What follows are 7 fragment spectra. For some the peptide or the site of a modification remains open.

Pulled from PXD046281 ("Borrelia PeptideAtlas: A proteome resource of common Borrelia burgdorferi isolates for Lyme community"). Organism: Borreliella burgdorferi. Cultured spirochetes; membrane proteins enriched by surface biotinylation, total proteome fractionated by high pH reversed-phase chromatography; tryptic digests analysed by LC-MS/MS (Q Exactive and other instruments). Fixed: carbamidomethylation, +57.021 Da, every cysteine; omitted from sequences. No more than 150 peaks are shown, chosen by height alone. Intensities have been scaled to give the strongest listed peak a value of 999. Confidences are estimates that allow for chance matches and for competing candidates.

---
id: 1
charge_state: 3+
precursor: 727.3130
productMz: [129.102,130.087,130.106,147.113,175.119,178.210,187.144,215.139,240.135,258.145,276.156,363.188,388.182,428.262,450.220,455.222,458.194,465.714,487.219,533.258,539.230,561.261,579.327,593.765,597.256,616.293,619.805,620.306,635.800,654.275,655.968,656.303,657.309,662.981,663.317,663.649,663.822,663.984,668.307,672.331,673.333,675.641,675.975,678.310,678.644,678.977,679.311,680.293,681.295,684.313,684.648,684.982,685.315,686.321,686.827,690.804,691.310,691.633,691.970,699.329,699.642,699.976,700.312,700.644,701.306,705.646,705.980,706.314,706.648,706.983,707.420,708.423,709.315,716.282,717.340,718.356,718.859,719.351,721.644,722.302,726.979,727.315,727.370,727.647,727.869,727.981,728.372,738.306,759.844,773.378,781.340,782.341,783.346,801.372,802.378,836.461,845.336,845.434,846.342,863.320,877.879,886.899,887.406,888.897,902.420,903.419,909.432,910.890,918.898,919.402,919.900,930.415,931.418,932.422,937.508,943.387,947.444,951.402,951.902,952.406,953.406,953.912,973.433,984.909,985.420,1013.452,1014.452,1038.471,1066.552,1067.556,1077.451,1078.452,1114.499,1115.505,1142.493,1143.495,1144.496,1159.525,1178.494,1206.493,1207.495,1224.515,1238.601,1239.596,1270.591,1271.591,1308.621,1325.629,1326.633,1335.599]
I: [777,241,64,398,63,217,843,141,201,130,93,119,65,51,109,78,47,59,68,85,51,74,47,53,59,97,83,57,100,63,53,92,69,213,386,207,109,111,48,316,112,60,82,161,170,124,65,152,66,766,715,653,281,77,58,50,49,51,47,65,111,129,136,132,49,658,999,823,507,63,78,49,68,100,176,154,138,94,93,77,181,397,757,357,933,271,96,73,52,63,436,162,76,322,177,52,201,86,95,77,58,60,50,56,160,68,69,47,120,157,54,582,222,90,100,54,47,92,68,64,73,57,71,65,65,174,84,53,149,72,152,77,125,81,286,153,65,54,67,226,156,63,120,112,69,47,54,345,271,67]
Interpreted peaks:
m/z 147.113: y1 +K
m/z 276.156: y2 +E
m/z 363.188: y3 +S
m/z 450.220: y4 +S
m/z 597.256: y5 +M[+15.9949]
m/z 845.336: y7 +TM[+15.9949]
m/z 973.433: y8 +K
m/z 487.219: y8++
m/z 215.139: b2 +TI
m/z 428.262: b4 +GR
m/z 672.331: b6 +ED
m/z 801.372: b7 +E
m/z 930.415: b8 +E
m/z 465.714: b8++
m/z 1077.451: b9 +M[+15.9949]
m/z 539.230: b9++
m/z 1206.493: b10 +E
m/z 129.102: y1-H2O
m/z 130.087: y1-NH3
m/z 258.145: y2-H2O
m/z 533.258: y5-CH4SO
m/z 680.293: y6-CH4SO
m/z 781.340: y7-CH4SO
m/z 909.432: y8-CH4SO
m/z 455.222: y8-CH4SO++
m/z 1038.471: y9-CH4SO
m/z 1013.452: b9-CH4SO
m/z 1142.493: b10-CH4SO
m/z 1270.591: b11-CH4SO
m/z 709.315: b12-H2O++
m/z 943.387: b16-H2O++
m/z 187.144: a2
m/z 773.378: a7
m/z 902.420: a8
m/z 1178.494: a10
m/z 705.646: p-CH4SO+++
m/z 726.979: p+++
m/z 458.194: int(GRED)
m/z 130.106: y1-H2O isotope
m/z 673.333: b6 isotope
m/z 681.295: y6-CH4SO isotope
m/z 705.980: p-CH4SO+++ isotope
m/z 706.314: p-CH4SO+++ 2nd isotope
m/z 706.648: p-CH4SO+++ 3rd isotope
m/z 727.315: p+++ isotope
m/z 727.647: p+++ 2nd isotope
m/z 727.981: p+++ 3rd isotope
m/z 782.341: y7-CH4SO isotope
m/z 783.346: y7-CH4SO 2nd isotope
m/z 802.378: b7 isotope
m/z 846.342: y7 isotope
m/z 903.419: a8 isotope
m/z 931.418: b8 isotope
m/z 932.422: b8 2nd isotope
m/z 1014.452: b9-CH4SO isotope
m/z 1078.452: b9 isotope
m/z 1143.495: b10-CH4SO isotope
m/z 1144.496: b10-CH4SO 2nd isotope
m/z 1207.495: b10 isotope
m/z 1271.591: b11-CH4SO isotope
Proposed sequence: TIGREDEEM[+15.9949]EKTM[+15.9949]M[+15.9949]SSEK picked at isotope +1
Match confidence: 0.99
Backbone bonds with an ion: 13 of 17; Measured neutral mass: 2178.917 Da (M+1 peak)

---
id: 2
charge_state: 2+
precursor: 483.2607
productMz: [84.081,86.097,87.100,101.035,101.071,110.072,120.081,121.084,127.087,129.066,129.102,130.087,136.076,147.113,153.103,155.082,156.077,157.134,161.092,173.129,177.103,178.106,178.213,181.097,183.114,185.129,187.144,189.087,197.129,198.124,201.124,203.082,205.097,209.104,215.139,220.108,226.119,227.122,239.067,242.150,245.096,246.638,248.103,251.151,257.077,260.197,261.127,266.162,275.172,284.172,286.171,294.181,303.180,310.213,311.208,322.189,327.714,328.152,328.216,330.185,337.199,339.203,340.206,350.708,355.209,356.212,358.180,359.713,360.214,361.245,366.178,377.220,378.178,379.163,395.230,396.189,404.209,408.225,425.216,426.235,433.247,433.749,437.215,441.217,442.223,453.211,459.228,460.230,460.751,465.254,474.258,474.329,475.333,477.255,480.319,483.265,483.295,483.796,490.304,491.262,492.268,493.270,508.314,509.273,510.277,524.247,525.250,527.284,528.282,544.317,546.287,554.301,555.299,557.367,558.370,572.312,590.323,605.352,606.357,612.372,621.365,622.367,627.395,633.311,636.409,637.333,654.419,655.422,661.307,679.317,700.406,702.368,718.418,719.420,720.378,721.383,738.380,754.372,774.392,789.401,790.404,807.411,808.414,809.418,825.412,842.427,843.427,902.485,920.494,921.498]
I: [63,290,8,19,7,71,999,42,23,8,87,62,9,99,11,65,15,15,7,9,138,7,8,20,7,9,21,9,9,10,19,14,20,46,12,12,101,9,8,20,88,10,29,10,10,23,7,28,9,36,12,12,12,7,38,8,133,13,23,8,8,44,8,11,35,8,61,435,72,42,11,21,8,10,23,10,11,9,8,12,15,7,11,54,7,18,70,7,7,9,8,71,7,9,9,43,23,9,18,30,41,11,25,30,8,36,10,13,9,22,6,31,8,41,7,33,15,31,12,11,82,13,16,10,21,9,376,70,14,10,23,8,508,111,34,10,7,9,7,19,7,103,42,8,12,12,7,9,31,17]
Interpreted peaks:
m/z 147.113: y1 +K
m/z 260.197: y2 +L
m/z 361.245: y3 +T
m/z 474.329: y4 +L
m/z 621.365: y5 +M[+15.9949]
m/z 718.418: y6 +P
m/z 359.713: y6++
m/z 433.247: y7++ +F
m/z 129.102: y1-H2O
m/z 130.087: y1-NH3
m/z 557.367: y5-CH4SO
m/z 654.419: y6-CH4SO
m/z 700.406: y6-H2O
m/z 327.714: y6-CH4SO++
m/z 350.708: y6-H2O++
m/z 187.144: int(LT-CO)
m/z 197.129: int(LT-H2O)
m/z 215.139: int(LT)
m/z 245.096: int(PM[+15.9949])
m/z 261.127: int(M[+15.9949]L)
m/z 358.180: int(PM[+15.9949]L)
m/z 459.228: int(PM[+15.9949]LT)
m/z 572.312: int(PM[+15.9949]LTL)
m/z 84.081: imm(K-NH3)
m/z 86.097: imm(L/I)
m/z 120.081: imm(F)
m/z 87.100: imm(L/I) isotope
m/z 121.084: imm(F) isotope
m/z 328.216: y6-CH4SO++ isotope
m/z 360.214: y6++ isotope
m/z 433.749: y7++ isotope
m/z 460.230: int(PM[+15.9949]LT) isotope
m/z 475.333: y4 isotope
m/z 558.370: y5-CH4SO isotope
m/z 622.367: y5 isotope
m/z 655.422: y6-CH4SO isotope
m/z 719.420: y6 isotope
Proposed sequence: [+42.0106]-GFPM[+15.9949]LTLK picked at isotope +1
Match confidence: 0.90
Backbone bonds with an ion: 7 of 7; Measured neutral mass: 964.507 Da (M+1 peak)

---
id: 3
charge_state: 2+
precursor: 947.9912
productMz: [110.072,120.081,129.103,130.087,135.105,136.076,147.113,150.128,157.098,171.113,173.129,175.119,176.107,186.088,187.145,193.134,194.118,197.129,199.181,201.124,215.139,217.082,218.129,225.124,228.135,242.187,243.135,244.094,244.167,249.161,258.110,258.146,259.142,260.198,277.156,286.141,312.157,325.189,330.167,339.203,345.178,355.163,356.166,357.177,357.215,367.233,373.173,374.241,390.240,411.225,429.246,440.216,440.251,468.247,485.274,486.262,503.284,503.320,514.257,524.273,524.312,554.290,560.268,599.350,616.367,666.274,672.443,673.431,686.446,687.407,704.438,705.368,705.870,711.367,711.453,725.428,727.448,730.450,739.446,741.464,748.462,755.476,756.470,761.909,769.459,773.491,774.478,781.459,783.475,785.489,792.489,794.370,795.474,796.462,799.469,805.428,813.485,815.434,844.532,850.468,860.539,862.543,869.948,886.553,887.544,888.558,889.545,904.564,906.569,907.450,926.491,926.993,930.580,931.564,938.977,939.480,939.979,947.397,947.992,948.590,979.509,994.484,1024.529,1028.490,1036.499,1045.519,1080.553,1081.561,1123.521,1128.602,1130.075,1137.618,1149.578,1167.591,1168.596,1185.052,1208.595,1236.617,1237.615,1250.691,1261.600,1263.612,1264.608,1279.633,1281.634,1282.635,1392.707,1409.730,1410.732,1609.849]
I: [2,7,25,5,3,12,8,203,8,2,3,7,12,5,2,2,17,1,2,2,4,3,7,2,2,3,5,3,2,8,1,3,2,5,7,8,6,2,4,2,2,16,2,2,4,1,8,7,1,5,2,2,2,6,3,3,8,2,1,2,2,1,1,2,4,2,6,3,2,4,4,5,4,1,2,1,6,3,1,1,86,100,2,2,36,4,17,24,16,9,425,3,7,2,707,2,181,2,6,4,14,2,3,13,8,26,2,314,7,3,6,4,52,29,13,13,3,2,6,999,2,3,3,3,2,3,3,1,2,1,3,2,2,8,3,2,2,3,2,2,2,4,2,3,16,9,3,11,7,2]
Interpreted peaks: nothing assigned
Proposed sequence: unknown
Measured neutral mass: 1893.968 Da

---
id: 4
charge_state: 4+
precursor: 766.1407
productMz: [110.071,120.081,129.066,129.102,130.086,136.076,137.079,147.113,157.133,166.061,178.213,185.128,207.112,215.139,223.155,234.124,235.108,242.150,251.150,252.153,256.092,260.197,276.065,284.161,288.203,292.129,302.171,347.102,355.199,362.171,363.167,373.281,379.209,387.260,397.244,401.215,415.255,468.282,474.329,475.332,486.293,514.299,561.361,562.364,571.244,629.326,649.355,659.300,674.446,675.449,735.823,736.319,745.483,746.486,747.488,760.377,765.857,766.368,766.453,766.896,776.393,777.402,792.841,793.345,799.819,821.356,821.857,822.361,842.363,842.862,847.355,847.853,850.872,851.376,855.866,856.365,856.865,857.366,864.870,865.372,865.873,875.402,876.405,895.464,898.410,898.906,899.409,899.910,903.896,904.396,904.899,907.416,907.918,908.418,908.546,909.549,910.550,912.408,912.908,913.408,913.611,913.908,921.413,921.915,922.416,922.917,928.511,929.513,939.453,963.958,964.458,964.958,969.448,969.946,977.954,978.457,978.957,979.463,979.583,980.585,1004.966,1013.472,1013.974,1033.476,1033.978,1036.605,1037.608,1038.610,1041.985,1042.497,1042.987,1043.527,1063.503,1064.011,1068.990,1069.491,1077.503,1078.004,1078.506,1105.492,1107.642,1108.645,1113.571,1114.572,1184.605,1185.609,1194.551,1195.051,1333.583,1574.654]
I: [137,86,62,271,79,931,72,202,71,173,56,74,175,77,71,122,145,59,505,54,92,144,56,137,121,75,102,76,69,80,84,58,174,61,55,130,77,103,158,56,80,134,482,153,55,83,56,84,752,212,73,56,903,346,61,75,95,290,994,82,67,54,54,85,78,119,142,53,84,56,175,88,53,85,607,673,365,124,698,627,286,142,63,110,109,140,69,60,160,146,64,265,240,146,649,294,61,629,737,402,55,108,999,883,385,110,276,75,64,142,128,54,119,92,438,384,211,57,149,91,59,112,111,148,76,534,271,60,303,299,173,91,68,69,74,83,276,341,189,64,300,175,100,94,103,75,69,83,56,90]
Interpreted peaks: nothing assigned
Proposed sequence: not identified
Measured neutral mass: 3060.534 Da

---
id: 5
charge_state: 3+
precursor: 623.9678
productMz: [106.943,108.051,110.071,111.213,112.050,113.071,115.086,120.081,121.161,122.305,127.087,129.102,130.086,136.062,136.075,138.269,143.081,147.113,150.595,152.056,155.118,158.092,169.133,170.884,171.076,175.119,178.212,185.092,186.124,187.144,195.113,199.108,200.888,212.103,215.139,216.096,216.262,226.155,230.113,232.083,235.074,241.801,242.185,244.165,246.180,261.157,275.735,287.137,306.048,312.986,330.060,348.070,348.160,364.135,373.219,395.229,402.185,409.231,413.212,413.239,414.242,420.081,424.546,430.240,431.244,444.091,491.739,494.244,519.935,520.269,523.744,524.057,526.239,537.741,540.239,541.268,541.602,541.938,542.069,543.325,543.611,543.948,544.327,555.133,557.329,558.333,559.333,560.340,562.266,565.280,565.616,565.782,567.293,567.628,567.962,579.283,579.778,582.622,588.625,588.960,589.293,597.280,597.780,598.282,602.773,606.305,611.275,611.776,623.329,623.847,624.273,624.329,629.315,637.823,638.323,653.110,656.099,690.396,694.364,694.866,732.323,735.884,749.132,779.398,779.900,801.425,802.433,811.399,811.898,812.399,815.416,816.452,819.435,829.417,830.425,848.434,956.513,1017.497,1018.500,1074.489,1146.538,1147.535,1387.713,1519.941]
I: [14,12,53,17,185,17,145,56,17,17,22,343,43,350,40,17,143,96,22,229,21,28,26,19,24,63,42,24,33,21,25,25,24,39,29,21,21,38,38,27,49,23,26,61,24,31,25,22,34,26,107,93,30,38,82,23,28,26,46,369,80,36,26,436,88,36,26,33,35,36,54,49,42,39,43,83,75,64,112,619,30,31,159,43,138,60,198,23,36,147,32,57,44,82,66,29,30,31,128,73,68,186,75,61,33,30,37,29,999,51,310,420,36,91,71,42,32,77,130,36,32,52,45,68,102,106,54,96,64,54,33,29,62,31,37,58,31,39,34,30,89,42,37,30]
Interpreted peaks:
m/z 175.119: y1 +R
m/z 373.219: y3 +PT
m/z 430.240: y4 +G
m/z 543.325: y5 +L
m/z 690.396: y6 +F
m/z 819.435: y7 +E
m/z 185.092: b2 +[+42.0106]-AA
m/z 158.092: y1-NH3
m/z 413.212: y4-NH3
m/z 801.425: y7-H2O
m/z 1017.497: y9-CH4SO
m/z 1146.538: y10-CH4SO
m/z 1387.713: y12-CH4SO
m/z 348.160: int(SM[+15.9949]L)
m/z 120.081: imm(F)
m/z 431.244: y4 isotope
m/z 544.327: y5 isotope
m/z 802.433: y7-H2O isotope
m/z 1018.500: y9-CH4SO isotope
m/z 1147.535: y10-CH4SO isotope
Proposed sequence: [+42.0106]-AASM[+15.9949]LKEDM[+15.9949]EFLGPTR
Match confidence: 0.90
Backbone bonds with an ion: 7 of 15; Measured neutral mass: 1868.882 Da

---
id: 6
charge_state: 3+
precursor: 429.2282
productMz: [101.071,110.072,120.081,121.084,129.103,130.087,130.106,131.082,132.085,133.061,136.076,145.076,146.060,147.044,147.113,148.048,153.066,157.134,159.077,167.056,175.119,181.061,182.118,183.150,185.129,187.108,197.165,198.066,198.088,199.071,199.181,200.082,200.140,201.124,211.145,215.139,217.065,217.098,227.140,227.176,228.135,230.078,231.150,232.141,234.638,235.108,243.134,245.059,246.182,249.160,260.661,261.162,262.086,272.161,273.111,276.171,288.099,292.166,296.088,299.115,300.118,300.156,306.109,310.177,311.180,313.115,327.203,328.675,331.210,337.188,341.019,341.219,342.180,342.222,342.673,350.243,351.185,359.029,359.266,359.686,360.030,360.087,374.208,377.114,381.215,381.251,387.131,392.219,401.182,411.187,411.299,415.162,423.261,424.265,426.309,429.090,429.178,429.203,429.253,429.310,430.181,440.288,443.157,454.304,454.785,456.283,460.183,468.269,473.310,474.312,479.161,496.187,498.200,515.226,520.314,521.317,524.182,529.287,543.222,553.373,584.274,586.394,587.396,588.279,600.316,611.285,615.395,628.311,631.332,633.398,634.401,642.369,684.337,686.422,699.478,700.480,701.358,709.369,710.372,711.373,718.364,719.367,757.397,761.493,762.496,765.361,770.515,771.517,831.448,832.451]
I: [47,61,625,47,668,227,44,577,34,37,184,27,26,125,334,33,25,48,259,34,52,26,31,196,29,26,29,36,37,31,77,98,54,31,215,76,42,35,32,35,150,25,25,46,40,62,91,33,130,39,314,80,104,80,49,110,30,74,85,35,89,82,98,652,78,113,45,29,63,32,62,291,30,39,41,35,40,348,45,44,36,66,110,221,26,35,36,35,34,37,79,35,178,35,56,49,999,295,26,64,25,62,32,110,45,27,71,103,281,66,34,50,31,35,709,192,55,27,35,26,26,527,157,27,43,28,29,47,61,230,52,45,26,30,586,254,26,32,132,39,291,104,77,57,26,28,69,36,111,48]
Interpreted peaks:
m/z 147.113: y1 +K
m/z 310.177: y2 +Y
m/z 423.261: y3 +I
m/z 520.314: y4 +P
m/z 260.661: y4++
m/z 633.398: y5 +L
m/z 761.493: y6 +K
m/z 381.251: y6++
m/z 454.785: y7++ +F
m/z 262.086: b2 +M[+15.9949]N
m/z 377.114: b3 +D
m/z 524.182: b4 +F
m/z 765.361: b6 +KL
m/z 129.103: y1-H2O
m/z 130.087: y1-NH3
m/z 292.166: y2-H2O
m/z 198.088: b2-CH4SO
m/z 245.059: b2-NH3
m/z 313.115: b3-CH4SO
m/z 360.087: b3-NH3
m/z 460.183: b4-CH4SO
m/z 588.279: b5-CH4SO
m/z 701.358: b6-CH4SO
m/z 496.187: a4
m/z 374.208: int(PIY)
m/z 120.081: imm(F)
m/z 136.076: imm(Y)
m/z 121.084: imm(F) isotope
m/z 130.106: y1-H2O isotope
m/z 261.162: y4++ isotope
m/z 311.180: y2 isotope
m/z 424.265: y3 isotope
m/z 521.317: y4 isotope
m/z 634.401: y5 isotope
m/z 762.496: y6 isotope
Proposed sequence: M[+15.9949]NDFKLPIYK picked at isotope +1
Match confidence: 0.99
Backbone bonds with an ion: 8 of 9; Measured neutral mass: 1284.663 Da (M+1 peak)

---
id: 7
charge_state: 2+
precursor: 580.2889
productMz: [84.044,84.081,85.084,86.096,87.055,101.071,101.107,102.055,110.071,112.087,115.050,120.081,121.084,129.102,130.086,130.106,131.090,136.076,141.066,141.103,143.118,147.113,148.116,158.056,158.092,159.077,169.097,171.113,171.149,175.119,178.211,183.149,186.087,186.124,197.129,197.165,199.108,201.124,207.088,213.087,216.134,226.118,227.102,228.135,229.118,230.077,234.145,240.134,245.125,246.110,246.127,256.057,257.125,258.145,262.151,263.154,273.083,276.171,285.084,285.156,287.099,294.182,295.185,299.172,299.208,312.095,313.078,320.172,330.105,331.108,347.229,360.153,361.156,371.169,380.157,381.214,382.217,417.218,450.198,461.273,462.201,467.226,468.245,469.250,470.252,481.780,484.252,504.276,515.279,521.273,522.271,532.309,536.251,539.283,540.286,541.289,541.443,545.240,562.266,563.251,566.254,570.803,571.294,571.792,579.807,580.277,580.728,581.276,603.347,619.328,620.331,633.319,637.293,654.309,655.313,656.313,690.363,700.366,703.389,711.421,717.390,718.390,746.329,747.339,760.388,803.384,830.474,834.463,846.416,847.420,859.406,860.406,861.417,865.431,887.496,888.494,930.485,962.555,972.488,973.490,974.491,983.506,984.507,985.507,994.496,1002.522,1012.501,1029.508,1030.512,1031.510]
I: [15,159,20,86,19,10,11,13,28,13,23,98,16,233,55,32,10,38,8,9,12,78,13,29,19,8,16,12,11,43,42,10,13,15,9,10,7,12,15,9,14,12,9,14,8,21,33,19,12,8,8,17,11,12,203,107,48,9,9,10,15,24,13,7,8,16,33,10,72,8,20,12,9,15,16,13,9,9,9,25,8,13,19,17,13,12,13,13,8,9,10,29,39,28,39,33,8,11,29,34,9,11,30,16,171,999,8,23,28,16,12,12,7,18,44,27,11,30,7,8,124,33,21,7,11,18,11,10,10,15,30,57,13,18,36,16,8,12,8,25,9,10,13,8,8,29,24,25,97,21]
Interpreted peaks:
m/z 147.113: y1 +K
m/z 234.145: y2 +S
m/z 347.229: y3 +L
m/z 461.273: y4 +N
m/z 532.309: y5 +A
m/z 603.347: y6 +A
m/z 717.390: y7 +N
m/z 830.474: y8 +I
m/z 887.496: y9 +G
m/z 1002.522: y10 +N[+0.9840]
m/z 129.102: y1-H2O
m/z 130.086: y1-NH3
m/z 216.134: y2-H2O
m/z 515.279: y5-NH3
m/z 258.145: y5-NH3++
m/z 700.366: y7-NH3
m/z 984.507: y10-H2O
m/z 580.277: p++
m/z 257.125: int(NAA)
m/z 285.156: int(GIN)
m/z 299.172: int(INA)
m/z 371.169: int(NAAN)
m/z 84.081: imm(K-NH3)
m/z 86.096: imm(L/I)
m/z 87.055: imm(N)
m/z 101.107: imm(K)
m/z 85.084: imm(K-NH3) isotope
m/z 130.106: y1-H2O isotope
m/z 131.090: y1-NH3 isotope
m/z 148.116: y1 isotope
m/z 718.390: y7 isotope
m/z 888.494: y9 isotope
m/z 985.507: y10-H2O isotope
Proposed sequence: [+42.0106]-N[+0.9840]N[+0.9840]GINAANLSK
Match confidence: 0.60
Could also be: [+42.0106]-NN[+0.9840]GINAANLSK picked at isotope +1 (0.30)
The extra dalton could be deamidation or an isotope peak.
Measured neutral mass: 1158.563 Da